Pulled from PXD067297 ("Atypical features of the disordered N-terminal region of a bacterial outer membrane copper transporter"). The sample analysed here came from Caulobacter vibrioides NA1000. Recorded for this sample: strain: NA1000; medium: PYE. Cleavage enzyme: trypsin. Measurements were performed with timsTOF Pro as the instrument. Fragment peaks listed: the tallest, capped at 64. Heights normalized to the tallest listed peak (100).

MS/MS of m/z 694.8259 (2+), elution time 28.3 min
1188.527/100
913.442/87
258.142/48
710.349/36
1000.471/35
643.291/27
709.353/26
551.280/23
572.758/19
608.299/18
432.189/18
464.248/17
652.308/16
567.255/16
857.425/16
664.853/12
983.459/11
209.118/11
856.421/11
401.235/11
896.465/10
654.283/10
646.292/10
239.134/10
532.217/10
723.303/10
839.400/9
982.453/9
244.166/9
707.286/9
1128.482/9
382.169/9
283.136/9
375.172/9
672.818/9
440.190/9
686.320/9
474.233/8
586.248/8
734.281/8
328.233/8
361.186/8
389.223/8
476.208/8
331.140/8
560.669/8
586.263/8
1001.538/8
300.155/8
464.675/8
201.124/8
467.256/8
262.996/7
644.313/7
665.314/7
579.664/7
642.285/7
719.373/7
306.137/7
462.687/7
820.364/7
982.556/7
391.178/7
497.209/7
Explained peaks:
- b2, 201.124
- y2, 244.166
- b3, 258.142
- int. VGMS, 375.172
- y4, 464.248
- b5, 476.208
- y5, 551.280
- y12-NH3^2+, 586.263
- y6, 608.299
- y13^2+, 644.313
- prec-NH3^2+, 686.320
- y7, 709.353
- b9-H2O, 820.364
- y8-NH3, 839.400
- y8, 856.421
- y9, 913.442
- y10-H2O, 982.453
- y10-NH3, 983.459
- y10, 1000.471
- y12, 1188.527
Matches:
1. TVGMSGFTGSGYPK [99%]
PTMs: none
Elemental formula: C61H93N15O20S
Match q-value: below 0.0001
Protein: Succinyl-CoA:coenzyme A transferase (CCNA_03840, A0A0H3CG62)
Position in protein: 40-53
Specificity: one end was not made by the enzyme